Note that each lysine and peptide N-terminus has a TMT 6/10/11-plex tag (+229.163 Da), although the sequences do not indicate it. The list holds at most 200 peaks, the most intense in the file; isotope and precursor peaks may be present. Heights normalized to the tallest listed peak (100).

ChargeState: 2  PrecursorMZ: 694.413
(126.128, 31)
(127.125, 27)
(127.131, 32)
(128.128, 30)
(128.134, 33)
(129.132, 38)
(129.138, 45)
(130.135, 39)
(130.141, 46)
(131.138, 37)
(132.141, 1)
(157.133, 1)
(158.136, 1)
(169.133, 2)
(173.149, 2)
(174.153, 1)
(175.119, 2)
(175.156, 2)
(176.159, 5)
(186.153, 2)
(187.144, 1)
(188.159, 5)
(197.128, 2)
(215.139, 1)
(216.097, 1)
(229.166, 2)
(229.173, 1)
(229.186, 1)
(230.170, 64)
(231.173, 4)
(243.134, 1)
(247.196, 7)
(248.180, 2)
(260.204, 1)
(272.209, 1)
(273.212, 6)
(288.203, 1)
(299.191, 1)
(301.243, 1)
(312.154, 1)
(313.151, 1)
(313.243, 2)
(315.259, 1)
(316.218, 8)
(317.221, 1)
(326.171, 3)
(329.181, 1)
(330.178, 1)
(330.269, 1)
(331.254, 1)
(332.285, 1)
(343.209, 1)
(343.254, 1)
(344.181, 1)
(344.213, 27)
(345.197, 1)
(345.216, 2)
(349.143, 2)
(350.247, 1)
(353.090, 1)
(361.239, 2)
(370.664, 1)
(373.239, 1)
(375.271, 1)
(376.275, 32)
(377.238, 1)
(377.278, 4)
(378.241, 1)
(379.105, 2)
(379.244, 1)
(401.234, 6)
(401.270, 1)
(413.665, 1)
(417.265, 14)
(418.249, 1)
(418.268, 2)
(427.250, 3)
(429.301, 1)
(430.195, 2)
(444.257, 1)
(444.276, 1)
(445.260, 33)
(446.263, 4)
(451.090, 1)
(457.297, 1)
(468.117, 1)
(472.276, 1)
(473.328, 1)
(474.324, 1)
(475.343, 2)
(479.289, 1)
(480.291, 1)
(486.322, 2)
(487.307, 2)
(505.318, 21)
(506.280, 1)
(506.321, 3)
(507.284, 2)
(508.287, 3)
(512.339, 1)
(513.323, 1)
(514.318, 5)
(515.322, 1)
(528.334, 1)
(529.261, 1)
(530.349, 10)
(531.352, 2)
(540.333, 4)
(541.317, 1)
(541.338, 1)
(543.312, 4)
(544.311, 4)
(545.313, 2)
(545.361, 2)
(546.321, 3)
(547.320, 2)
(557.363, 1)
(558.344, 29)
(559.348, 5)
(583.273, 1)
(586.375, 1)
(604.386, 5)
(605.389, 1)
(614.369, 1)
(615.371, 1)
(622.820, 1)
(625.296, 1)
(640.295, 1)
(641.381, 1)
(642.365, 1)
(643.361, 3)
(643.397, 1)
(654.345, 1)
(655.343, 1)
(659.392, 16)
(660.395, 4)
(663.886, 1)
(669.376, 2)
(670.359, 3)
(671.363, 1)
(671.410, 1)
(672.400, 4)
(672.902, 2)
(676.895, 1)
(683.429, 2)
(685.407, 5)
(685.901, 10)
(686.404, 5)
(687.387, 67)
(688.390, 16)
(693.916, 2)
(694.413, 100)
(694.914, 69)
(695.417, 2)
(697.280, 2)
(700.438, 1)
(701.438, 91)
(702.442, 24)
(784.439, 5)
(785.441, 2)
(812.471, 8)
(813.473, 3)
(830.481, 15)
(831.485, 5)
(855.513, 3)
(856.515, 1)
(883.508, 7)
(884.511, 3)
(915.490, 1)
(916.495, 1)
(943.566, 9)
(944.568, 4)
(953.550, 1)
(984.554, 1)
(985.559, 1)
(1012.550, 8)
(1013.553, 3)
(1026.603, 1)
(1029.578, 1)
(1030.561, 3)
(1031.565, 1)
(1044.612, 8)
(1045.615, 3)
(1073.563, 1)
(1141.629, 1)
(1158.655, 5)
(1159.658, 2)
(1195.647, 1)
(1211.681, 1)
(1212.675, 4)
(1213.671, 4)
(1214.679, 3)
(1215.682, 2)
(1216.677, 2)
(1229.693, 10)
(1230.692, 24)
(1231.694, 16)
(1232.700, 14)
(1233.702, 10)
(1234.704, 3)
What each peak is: y(1)+ +K (376.275), y(2)+ +E (505.318), y(3)+ +V (604.386), y(4)+ +P (701.438), y(5)+ +E (830.481), y(6)+ +L (943.566), y(7)+ +T (1044.612), b(1)+ +N (344.213), b(2)+ +T (445.260), b(3)+ +L (558.344), b(4)+ +E (687.387), b(5)+ +P (784.439), b(6)+ +V (883.508), b(7)+ +E (1012.550), y(2)-H2O+ (487.307), y(3)-H2O+ (586.375), y(4)-H2O+ (683.429), y(5)-H2O+ (812.471), y(7)-H2O+ (1026.603), b(2)-H2O+ (427.250), b(3)-H2O+ (540.333), b(3)-NH3+ (541.317), b(4)-H2O+ (669.376), b(4)-NH3+ (670.359), a(1)+ (316.218), a(2)+ (417.265), a(3)+ (530.349), a(4)+ (659.392), a(6)+ (855.513), a(7)+ (984.554), precursor-H2O++ (685.407), precursor-NH3++ (685.901), precursor++ (694.413), internal-PV-CO (169.133), internal-TL-CO (187.144), internal-PV (197.128), internal-TL (215.139), internal-LE (243.134), internal-EPV (326.171), internal-TLE (344.181), whole tag (230.170), tag reporter (126.128), tag reporter (127.125), tag reporter (127.131), tag reporter (128.128), tag reporter (128.134), tag reporter (129.132), tag reporter (129.138), tag reporter (130.135), tag reporter (130.141), tag reporter (131.138), tag reporter M+1 (132.141), whole tag M+1 (231.173), a(1)+ M+1 (317.221), b(1)+ M+1 (345.216), y(1)+ M+1 (377.278), a(2)+ M+1 (418.268), b(2)+ M+1 (446.263), y(2)+ M+1 (506.321), a(3)+ M+1 (531.352), b(3)-H2O+ M+1 (541.338), b(3)+ M+1 (559.348), y(3)+ M+1 (605.389), a(4)+ M+1 (660.395), b(4)-NH3+ M+1 (671.363), precursor-NH3++ M+1 (686.404), b(4)+ M+1 (688.390), precursor++ M+1 (694.914), precursor++ M+2 (695.417), y(4)+ M+1 (702.442), b(5)+ M+1 (785.441), y(5)-H2O+ M+1 (813.473), y(5)+ M+1 (831.485), a(6)+ M+1 (856.515), b(6)+ M+1 (884.511), y(6)+ M+1 (944.568), a(7)+ M+1 (985.559), b(7)+ M+1 (1013.553), y(7)+ M+1 (1045.615)
Ranking:
1. NTLEPVEK, almost certain, 99%
Formula: C56[13C]8H108N12[15N]2O19
Intensity explained: 81%
Cleavages seen: 7 of 7
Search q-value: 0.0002
From protein: Heat shock protein 68 (Hsp68, O97125)
Taxon: Drosophila melanogaster
Precursor neutral mass: 1386.811 Da
Order taken from the database: none

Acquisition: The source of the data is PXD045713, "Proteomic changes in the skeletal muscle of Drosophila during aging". The analysed material came from Drosophila melanogaster. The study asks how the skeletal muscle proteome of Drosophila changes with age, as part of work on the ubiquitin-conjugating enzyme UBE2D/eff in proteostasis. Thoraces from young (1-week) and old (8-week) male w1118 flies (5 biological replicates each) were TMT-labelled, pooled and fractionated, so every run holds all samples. Conditions of this sample: run type: fraction series; strain: w1118; material: thorax (skeletal muscle), male; mixed conditions: age 1 week and 8 weeks; fraction: 10. Protein cleavage by trypsin. Mass spectrometer Orbitrap Fusion, fragmentation HCD.